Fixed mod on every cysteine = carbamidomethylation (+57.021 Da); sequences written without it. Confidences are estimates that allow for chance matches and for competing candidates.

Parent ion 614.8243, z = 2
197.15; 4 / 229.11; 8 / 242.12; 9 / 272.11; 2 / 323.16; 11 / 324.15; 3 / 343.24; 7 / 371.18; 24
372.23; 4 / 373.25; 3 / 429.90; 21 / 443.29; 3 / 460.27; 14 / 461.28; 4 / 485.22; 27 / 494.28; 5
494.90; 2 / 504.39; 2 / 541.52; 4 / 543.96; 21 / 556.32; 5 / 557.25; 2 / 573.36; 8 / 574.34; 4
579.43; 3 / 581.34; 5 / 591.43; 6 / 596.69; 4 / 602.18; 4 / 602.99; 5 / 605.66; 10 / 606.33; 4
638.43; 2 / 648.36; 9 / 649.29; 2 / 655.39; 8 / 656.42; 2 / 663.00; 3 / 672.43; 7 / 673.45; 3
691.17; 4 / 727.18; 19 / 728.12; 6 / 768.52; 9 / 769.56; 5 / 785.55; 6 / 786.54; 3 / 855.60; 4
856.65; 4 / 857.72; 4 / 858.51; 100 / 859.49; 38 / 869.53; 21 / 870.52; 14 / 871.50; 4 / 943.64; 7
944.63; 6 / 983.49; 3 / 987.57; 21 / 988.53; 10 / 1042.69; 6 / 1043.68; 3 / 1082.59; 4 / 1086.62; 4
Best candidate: AAVEPLGSEEVK
Certainty: 0.99
Also possible: none
Formula: C53H89N13O20 | Theoretical neutral mass: 1227.6347 Da | Precursor mass error: -0.5 ppm | Intensity explained: 56% | Backbone bonds with an ion: 9 of 11 | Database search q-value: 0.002 | Source protein: Uncharacterized protein (CHLRE_06g308850v5, A0A2K3DRI2) | Protein positions: 167-178 | Organism: Chlamydomonas reinhardtii | Order not shown by the fragments: P5-L6
Explained peaks: y2-17 229.11; b3 242.12; a4 343.24; b4 371.18; b4+i 372.23; y8(2+) 429.90; y9(2+) 494.28; y4 504.39; y10(2+) 543.96; y5-18 573.36; y11(2+) 579.43; b6 581.34; y5 591.43; prec-18(2+) 605.66; b7 638.43; y6 648.36; y6+i 649.29; y8 858.51; y8+i 859.49; b10 983.49; y9 987.57; y9+i 988.53; b11 1082.59; y10 1086.62

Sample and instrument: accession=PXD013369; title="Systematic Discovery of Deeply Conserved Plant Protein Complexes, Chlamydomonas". The analysed material came from Chlamydomonas reinhardtii. Experimental condition: run type: fraction series; strain: UTEX 2337 (cell wall-less); material: whole cells; extract: nuclear extract (CelLytic PN kit); method: size exclusion fractionation (BioSep-SEC-s4000), Orbitrap Fusion; fraction: 27. Proteins were proteolysed with trypsin. Expect fragment mass errors of up to 0.5 m/z.